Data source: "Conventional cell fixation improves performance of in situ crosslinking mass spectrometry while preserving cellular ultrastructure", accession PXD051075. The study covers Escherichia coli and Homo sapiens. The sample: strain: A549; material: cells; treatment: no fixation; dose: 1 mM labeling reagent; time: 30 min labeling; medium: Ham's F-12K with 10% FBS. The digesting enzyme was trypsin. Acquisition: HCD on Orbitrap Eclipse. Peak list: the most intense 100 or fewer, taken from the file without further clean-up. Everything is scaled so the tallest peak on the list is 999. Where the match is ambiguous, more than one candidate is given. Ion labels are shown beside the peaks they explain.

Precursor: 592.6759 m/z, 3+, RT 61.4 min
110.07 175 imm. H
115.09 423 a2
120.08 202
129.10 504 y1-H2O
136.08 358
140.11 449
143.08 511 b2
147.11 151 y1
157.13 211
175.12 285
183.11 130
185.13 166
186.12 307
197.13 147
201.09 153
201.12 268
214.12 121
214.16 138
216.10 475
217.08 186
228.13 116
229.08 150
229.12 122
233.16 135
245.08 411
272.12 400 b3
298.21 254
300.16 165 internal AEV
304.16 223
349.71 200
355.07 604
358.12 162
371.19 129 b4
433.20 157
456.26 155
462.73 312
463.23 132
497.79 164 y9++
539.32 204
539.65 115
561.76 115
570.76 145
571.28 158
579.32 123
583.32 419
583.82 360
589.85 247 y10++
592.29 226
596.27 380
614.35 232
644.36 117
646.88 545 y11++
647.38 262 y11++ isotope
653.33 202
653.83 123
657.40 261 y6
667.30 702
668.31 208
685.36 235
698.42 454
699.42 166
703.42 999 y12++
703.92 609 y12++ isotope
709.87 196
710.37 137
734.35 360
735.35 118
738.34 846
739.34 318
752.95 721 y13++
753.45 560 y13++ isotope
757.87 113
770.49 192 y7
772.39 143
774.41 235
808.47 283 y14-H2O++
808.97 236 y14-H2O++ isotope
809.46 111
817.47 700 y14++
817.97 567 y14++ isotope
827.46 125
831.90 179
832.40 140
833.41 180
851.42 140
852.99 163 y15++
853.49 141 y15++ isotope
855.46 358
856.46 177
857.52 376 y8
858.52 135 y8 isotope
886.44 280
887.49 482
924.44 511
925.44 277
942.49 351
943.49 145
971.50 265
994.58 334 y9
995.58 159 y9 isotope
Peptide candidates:
1) AAEVLNK(prop)HSLSGRPLK [fairly high]
Modified residues: propionylation on K7; Elemental formula: C78H134N24O23; Share of listed intensity explained: 36%; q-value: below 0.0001; Protein: Heterogeneous nuclear ribonucleoprotein M (HNRNPM, P52272); Position in protein: 128-143; Species: Homo sapiens; Order not shown by the fragments: S11-L15